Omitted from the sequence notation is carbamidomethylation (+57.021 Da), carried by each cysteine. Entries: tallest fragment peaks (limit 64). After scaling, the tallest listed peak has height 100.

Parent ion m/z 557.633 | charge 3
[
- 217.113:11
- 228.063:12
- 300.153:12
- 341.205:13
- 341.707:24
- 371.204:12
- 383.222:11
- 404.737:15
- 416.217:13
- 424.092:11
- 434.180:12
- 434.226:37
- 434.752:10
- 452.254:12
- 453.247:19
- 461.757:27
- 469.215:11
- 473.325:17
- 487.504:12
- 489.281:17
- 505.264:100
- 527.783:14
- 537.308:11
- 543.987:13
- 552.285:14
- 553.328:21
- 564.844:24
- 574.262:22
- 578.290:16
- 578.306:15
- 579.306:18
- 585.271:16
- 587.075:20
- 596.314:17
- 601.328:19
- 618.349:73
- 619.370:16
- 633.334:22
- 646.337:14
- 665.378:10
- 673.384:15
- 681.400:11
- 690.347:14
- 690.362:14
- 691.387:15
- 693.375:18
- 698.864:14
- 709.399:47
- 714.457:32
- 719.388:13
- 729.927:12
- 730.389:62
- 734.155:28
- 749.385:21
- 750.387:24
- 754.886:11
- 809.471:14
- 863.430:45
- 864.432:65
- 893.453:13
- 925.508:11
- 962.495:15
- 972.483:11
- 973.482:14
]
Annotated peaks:
mz,ion
434.23,y4
505.26,y5 +A
618.35,y6 +L
749.39,y7 +M
863.43,y8 +N
962.50,y9 +V
596.31,b5
709.40,b6 +I
404.74,b7^2 +V
461.76,b8^2 +N
416.22,y4-H2O
601.33,y6-NH3
578.31,b5-H2O
691.39,b6-H2O
453.25,b8-NH3^2
681.40,a6
Shortlist:
1. KTHQTIVNMLADATK, 99%
Mods: none
Monoisotopic mass: 1669.8821 Da
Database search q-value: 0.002
Neutral mass: 1669.877 Da
Residues the ladder does not order: K1-T5, D12-K15

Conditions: The sample originates from Adineta vaga. Conditions of this sample: material: whole animal soluble protein extract. Digest: trypsin. What were the spectra measured on? timsTOF Pro.